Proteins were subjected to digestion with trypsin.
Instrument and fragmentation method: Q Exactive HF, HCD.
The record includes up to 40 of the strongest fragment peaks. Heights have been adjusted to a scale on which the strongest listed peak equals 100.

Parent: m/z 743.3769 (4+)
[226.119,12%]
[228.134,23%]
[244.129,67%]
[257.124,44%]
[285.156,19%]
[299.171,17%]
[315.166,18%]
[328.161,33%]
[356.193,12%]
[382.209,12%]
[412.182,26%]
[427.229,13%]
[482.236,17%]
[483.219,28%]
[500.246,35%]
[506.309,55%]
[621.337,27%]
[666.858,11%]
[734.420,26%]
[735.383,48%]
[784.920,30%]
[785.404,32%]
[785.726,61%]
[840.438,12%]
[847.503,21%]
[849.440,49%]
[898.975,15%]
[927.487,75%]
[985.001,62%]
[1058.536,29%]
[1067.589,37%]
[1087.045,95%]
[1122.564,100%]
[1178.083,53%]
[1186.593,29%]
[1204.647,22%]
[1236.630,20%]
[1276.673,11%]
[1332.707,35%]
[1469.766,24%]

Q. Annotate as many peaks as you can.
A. {"506.309": "y4", "621.337": "y5 +D", "734.420": "y6 +L", "847.503": "y7 +L", "1067.589": "y9 +GY", "1204.647": "y10 +H", "1332.707": "y12 +GA", "666.858": "y12²⁺", "1469.766": "y13 +H", "735.383": "y13²⁺", "784.920": "y14²⁺ +V", "849.440": "y15²⁺ +E", "898.975": "y16²⁺ +V", "927.487": "y17²⁺ +G", "985.001": "y18²⁺ +D", "1058.536": "y19²⁺ +F", "1087.045": "y20²⁺ +G", "1122.564": "y21²⁺ +A", "1186.593": "y22²⁺ +Q", "244.129": "b3 +TAA", "315.166": "b4 +A", "500.246": "b6 +NA", "840.438": "y15-H2O²⁺", "1178.083": "y22-NH3²⁺", "226.119": "b3-H2O", "412.182": "b5-NH3", "482.236": "b6-H2O", "483.219": "b6-NH3", "228.134": "VQ internal", "257.124": "AAN internal", "285.156": "NAV internal", "299.171": "AVQ internal", "328.161": "AAAN internal", "356.193": "ANAV internal"}

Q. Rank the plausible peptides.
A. TAAANAVQAGFDGVEVHGAHGYLLDAFLR
Chance of being right: 99%